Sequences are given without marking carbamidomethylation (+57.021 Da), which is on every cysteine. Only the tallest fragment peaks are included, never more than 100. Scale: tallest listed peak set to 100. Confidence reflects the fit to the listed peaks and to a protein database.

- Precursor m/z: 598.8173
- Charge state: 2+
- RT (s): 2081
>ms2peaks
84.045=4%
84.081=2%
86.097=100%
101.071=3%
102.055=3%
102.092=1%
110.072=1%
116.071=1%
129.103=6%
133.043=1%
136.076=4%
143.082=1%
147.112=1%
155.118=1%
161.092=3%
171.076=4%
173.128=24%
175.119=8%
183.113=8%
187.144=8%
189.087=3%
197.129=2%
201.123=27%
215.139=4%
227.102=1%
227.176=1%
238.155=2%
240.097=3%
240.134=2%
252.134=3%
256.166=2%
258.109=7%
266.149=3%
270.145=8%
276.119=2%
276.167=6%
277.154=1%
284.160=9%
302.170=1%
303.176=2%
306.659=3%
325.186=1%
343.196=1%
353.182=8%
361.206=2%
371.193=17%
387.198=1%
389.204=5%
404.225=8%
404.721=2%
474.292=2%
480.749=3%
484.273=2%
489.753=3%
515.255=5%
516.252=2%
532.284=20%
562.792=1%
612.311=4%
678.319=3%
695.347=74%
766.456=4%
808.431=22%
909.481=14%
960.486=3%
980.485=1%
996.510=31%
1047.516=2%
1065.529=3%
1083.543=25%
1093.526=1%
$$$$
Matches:
* ISSTIYQQTR 0.99
Molecular formula: C51H85N15O18; Calculated mass: 1195.6197 Da; Mass error: +0.3 ppm; Intensity explained: 86%; Bond coverage: 9 of 9; Precursor neutral mass: 1195.620 Da; Stretches of unproven order: none
Peak annotations:
m/z 86.10: immonium L/I
m/z 695.35: y5
m/z 996.51: y8
m/z 201.12: b2
m/z 1083.54: y9
m/z 173.13: a2
m/z 808.43: y6
m/z 532.28: y4
m/z 371.19: b4-H2O
m/z 909.48: y7
m/z 284.16: internal STI-H2O
m/z 175.12: y1
m/z 183.11: b2-H2O
m/z 187.14: internal TI-CO
m/z 404.23: y3
m/z 270.15: b3-H2O
m/z 258.11: internal SST-H2O
m/z 276.17: y2
m/z 515.26: y4-NH3
m/z 389.20: b4
m/z 136.08: immonium Y
m/z 171.08: internal ST-H2O
m/z 215.14: internal TI
m/z 84.05: immonium Q-NH3
m/z 489.75: y8-H2O 2+
m/z 161.09: internal ST-CO
m/z 189.09: internal ST
m/z 1065.53: y9-H2O
m/z 678.32: y5-NH3
m/z 101.07: immonium Q
m/z 361.21: a4
m/z 404.72: y6 2+
m/z 197.13: internal TI-H2O
m/z 276.12: internal SST
m/z 484.27: b5-H2O
m/z 387.20: y3-NH3
m/z 277.15: internal IY
m/z 302.17: internal STI

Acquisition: The sample comes from Giardia lamblia ATCC 50803. The digest was prepared with trypsin. MS instrument: Q Exactive Plus | fragmentation: HCD.